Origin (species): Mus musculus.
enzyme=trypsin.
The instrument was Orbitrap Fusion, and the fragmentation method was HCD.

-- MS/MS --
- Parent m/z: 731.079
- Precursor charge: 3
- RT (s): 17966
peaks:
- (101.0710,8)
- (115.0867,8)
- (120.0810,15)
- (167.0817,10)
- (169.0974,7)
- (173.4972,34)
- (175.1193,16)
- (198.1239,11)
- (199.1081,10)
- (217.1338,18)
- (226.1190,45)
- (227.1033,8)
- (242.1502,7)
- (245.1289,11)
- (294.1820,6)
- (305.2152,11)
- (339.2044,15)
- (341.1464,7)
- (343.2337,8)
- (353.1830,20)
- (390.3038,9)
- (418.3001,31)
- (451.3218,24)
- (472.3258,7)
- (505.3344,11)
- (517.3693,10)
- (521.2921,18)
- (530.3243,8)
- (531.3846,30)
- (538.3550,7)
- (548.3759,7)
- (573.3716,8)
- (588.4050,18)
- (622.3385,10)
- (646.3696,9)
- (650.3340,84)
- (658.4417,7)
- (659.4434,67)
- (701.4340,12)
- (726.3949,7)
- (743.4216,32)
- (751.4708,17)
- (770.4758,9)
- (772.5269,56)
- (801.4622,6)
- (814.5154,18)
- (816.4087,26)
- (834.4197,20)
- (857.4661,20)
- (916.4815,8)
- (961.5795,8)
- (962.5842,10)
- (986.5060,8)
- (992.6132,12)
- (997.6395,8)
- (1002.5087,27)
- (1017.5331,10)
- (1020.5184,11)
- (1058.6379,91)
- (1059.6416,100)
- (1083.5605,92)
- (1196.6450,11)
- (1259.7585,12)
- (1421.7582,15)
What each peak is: 175.1193 is y1; 472.3258 is y4; 573.3716 is y5; 701.4340 is y6; 814.5154 is y7; 961.5795 is y8; 1058.6379 is y9; 521.2921 is b2; 650.3340 is b3; 834.4197 is b5; 1020.5184 is b7; 816.4087 is b5-H2O; 1002.5087 is b7-H2O; 622.3385 is a3; 101.0710 is Imm-Q; 120.0810 is Imm-F; 305.2152 is tag ion; 962.5842 is y8 13C; 1059.6416 is y9 13C
Assignment: [+304.2071]-SEEPSVSLPFLQTALLR
How sure: 99%
Bonds covered: 11 of 16 | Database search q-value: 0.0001 | Protein match: Centrosomal protein of 170 kDa (Cep170, Q6A065) | Measured neutral mass: 2190.215 Da
Further peaks fit a co-eluting peptide: [+304.2071]-LIQIPQLPENPPNFLR [z=3] - 531.3846 is b2; 646.3696 is y5; 659.4434 is b3; 743.4216 is y6; 772.5269 is b4; 857.4661 is y7; 986.5060 is y8; 997.6395 is b6; 1083.5605 is y9; 1196.6450 is y10; 1421.7582 is y12